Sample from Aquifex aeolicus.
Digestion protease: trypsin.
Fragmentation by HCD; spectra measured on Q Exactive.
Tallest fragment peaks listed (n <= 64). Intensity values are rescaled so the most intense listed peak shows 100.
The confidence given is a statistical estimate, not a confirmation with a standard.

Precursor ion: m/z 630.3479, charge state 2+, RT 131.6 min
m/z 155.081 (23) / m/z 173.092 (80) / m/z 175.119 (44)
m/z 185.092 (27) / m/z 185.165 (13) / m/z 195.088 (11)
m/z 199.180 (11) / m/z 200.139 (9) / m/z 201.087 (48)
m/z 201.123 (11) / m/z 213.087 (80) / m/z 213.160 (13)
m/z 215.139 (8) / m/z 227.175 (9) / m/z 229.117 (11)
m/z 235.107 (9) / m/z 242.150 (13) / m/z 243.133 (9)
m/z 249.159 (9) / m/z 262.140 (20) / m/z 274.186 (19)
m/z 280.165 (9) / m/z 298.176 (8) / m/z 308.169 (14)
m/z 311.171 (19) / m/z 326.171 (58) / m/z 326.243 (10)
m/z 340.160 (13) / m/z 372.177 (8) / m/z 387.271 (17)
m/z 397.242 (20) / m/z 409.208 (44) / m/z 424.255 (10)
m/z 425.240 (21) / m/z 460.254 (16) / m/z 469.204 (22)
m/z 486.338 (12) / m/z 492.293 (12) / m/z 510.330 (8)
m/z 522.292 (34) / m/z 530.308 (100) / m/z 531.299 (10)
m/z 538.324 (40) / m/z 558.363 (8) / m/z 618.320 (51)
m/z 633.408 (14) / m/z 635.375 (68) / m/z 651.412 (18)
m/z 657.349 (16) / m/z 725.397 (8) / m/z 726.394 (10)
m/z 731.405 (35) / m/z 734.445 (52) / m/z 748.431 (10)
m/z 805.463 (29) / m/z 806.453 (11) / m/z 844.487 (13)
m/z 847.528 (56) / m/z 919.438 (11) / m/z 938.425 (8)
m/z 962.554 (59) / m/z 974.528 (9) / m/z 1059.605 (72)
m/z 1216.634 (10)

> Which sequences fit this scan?
AEPDLVLIFDK
Probability correct: 99%

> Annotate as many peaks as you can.
173.092	a2+
185.092	int. PD-CO
185.165	int. LV-CO
199.180	int. LI-CO
201.087	b2+
201.123	int. DL-CO
213.087	int. PD
213.160	int. LV
227.175	int. LI
229.117	int. DL
262.140	y2+
326.171	int. PDL
326.243	int. LVL
409.208	y3+
425.240	int. PDLV
522.292	y4+
530.308	y9++
538.324	int. PDLVL
635.375	y5+
651.412	int. PDLVLI
734.445	y6+
847.528	y7+
962.554	y8+
1059.605	y9+